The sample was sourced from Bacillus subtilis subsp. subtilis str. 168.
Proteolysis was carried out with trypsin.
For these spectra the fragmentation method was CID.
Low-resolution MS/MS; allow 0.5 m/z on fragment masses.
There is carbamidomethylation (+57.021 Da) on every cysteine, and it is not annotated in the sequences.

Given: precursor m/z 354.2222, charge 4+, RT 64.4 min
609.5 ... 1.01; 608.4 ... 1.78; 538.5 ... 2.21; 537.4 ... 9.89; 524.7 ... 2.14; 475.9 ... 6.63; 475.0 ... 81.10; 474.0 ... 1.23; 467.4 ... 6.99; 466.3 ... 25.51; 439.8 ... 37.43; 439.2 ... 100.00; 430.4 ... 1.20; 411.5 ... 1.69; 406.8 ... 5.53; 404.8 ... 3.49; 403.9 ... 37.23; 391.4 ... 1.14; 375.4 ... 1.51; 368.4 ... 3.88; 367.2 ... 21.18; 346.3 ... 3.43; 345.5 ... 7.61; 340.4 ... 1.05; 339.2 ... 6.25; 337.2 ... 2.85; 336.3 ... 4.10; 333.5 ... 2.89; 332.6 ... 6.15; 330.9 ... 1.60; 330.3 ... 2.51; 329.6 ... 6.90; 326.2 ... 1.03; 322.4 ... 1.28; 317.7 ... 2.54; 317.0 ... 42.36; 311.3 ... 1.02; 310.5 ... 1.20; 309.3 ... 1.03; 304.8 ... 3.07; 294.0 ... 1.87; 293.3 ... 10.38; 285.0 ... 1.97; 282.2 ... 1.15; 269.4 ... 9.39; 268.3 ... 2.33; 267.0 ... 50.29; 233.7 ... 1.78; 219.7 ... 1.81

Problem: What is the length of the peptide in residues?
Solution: Its length is 13 residues.

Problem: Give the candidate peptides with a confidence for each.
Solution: VPGLVAAFSRIRK 99%

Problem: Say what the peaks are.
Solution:
y7++ or y12+++	439.2
y8++	475.0
y8+++	317.0
y6++	403.9
b5	466.3
b4	367.2
y7+++	293.3
b6	537.4
b6++	269.4
b5 isotope	467.4
b4 isotope	368.4
b7++	304.8
b6 isotope	538.5

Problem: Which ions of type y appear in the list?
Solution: y6, y7 and y8.

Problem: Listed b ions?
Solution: b4, b5, b6 and b7.